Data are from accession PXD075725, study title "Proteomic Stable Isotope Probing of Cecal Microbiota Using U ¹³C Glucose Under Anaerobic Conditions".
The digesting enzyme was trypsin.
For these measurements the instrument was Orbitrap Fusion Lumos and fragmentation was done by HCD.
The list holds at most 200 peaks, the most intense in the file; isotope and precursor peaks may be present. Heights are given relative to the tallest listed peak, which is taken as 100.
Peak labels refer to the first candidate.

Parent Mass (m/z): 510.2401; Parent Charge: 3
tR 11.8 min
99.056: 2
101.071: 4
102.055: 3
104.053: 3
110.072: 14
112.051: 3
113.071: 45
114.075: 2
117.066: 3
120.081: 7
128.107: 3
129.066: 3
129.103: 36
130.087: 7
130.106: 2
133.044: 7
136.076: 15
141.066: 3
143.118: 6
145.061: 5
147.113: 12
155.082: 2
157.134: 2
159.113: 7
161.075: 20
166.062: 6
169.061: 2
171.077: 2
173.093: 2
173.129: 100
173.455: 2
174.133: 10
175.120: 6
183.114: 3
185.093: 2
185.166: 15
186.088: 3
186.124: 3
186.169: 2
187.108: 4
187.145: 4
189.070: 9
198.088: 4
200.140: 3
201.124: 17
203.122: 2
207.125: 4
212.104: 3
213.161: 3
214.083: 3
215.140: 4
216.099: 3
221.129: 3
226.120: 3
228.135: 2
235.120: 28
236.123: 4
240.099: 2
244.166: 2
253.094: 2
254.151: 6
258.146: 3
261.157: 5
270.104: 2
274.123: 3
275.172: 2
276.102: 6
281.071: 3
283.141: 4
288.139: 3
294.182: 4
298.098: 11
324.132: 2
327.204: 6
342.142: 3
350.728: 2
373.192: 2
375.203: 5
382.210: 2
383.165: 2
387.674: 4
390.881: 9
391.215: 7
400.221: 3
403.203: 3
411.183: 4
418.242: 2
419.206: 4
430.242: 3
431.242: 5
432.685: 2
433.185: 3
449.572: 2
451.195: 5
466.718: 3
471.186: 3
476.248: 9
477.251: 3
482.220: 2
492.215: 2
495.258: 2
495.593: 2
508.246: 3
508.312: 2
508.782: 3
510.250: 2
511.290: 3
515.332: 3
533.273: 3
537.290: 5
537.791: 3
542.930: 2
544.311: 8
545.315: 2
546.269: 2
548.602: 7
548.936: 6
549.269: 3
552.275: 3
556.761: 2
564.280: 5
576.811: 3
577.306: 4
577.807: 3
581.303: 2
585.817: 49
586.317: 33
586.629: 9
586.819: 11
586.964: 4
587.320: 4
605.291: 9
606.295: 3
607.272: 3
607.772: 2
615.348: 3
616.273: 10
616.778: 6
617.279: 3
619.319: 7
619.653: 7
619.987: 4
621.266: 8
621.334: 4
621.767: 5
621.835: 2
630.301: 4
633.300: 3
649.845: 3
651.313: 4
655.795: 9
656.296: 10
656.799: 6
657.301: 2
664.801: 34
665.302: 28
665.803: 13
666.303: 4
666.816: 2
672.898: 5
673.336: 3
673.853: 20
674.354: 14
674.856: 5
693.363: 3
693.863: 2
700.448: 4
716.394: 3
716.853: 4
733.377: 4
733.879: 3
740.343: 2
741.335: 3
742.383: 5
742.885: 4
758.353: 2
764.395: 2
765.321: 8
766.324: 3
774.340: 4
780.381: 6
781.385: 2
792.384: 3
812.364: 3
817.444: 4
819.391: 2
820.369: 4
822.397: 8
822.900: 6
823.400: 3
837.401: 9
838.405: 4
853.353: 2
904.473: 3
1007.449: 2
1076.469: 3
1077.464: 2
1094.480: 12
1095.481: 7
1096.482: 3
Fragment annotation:
147.11	y1
261.16	y2
375.20	y3
476.25	y4
605.29	y5
765.32	y6
383.17	y6++
1007.45	y8
1094.48	y9
616.27	y10++
411.18	y10+++
664.80	y11++
201.12	b2
651.31	b6
764.40	b7
129.10	y1-H2O
130.09	y1-NH3
1076.47	y9-H2O
607.27	y10-H2O++
655.80	y11-H2O++
183.11	b2-H2O
633.30	b6-H2O
173.13	a2
451.20	internal PHSE
564.28	internal PHSEL
102.06	imm(E)
110.07	imm(H)
133.04	imm(C(cam))
130.11	y1-H2O M+1
174.13	a2 M+1
477.25	y4 M+1
606.30	y5 M+1
607.77	y10-H2O++ M+1
616.78	y10++ M+1
617.28	y10++ M+2
656.30	y11-H2O++ M+1
656.80	y11-H2O++ M+2
657.30	y11-H2O++ M+3
665.30	y11++ M+1
665.80	y11++ M+2
666.30	y11++ M+3
766.32	y6 M+1
1077.46	y9-H2O M+1
1095.48	y9 M+1
1096.48	y9 M+2
Interpretation: SIPHSELC(cam)ETNNK
Chance of being right: 99%
Modified residues: carbamidomethylation on C8 | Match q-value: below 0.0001